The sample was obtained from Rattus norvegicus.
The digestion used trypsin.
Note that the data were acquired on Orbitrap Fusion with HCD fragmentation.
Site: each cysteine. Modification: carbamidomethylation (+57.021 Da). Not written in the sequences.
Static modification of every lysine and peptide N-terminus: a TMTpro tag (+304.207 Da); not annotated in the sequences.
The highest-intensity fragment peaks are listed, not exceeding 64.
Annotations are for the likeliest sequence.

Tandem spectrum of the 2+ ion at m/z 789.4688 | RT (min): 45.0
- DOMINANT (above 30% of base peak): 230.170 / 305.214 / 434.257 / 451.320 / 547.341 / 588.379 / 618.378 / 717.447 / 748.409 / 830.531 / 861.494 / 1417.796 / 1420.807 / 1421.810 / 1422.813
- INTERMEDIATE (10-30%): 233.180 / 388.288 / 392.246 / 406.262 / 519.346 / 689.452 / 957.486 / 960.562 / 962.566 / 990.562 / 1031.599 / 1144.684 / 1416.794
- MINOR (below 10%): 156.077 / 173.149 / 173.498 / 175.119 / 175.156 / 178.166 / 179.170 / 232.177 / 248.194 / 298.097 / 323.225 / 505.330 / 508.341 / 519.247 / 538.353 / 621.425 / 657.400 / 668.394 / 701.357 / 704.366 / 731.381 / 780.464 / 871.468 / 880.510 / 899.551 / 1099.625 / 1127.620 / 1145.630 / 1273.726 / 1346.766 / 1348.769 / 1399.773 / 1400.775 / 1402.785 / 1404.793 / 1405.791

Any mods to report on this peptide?
The answer is no.

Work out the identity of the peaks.
451.320: y_1 +K, 588.379: y_2 +H, 748.409: y_3 +C, 861.494: y_4 +L, 960.562: y_5 +V, 1031.599: y_6 +A, 1144.684: y_7 +I, 434.257: b_1 +E, 547.341: b_2 +I, 618.378: b_3 +A, 717.447: b_4 +V, 830.531: b_5 +L, 990.562: b_6 +C, 1127.620: b_7 +H, 731.381: y_3-NH3, 406.262: a_1, 519.346: a_2, 689.452: a_4, 962.566: a_6, 1099.625: a_7, 780.464: precursor-H2O(2+), 298.097: internal-CH, 305.214: intact tag

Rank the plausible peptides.
EIAVLCHK
P(correct): 99%

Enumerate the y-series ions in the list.
y1, y2, y3, y4, y5, y6 and y7.

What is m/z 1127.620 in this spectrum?
m/z 1127.620: b_7, the first 7 residues (EIAVLCH), charge 1+.